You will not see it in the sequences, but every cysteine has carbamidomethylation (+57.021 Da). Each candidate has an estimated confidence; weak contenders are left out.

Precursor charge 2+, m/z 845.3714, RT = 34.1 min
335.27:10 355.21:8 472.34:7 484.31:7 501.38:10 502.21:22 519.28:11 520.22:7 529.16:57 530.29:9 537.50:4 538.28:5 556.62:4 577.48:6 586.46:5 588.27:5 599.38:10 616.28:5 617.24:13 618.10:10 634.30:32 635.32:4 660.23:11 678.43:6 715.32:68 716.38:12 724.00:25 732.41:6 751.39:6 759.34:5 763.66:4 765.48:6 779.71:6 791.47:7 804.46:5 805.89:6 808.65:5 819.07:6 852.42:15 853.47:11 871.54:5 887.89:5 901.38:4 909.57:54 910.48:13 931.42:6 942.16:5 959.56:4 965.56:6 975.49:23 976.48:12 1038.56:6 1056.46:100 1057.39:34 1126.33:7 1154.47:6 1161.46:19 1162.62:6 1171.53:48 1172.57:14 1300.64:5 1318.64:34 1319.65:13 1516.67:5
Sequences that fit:
* NEKFDFGHWGHCR 0.99
Molecular formula: C75H100N24O20S
Monoisotopic mass: 1688.7266 Da
Mass error: +0.9 ppm
Explained intensity: 81%
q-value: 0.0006
Observed mass: 1688.728 Da
Stretches of unproven order: N1-E2, C12-R13
Fragment annotation: 335.27 y2 | 355.21 b3-NH3 | 472.34 y3 | 501.38 b4-H2O | 502.21 b4-NH3 | 519.28 b4 | 529.16 y4 | 530.29 y4 iso1 | 586.46 y9²⁺ | 616.28 b5-H2O | 617.24 b5-NH3 | 634.30 b5 | 635.32 b5 iso1 | 660.23 y10²⁺ | 715.32 y5 | 716.38 y5 iso1 | 724.00 y11²⁺ | 852.42 y6 | 853.47 y6 iso1 | 909.57 y7 | 910.48 y7 iso1 | 975.49 b8 | 976.48 b8 iso1 | 1038.56 y8-H2O | 1056.46 y8 | 1057.39 y8 iso1 | 1154.47 y9-NH3 | 1161.46 b9 | 1162.62 b9 iso1 | 1171.53 y9 | 1172.57 y9 iso1 | 1300.64 y10-H2O | 1318.64 y10 | 1319.65 y10 iso1

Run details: Biological source: Sus scrofa domesticus. Digestion: trypsin. The measurements used LTQ Orbitrap Velos as the mass spectrometer and CID for fragmentation. Expect fragment mass errors of up to 0.5 m/z.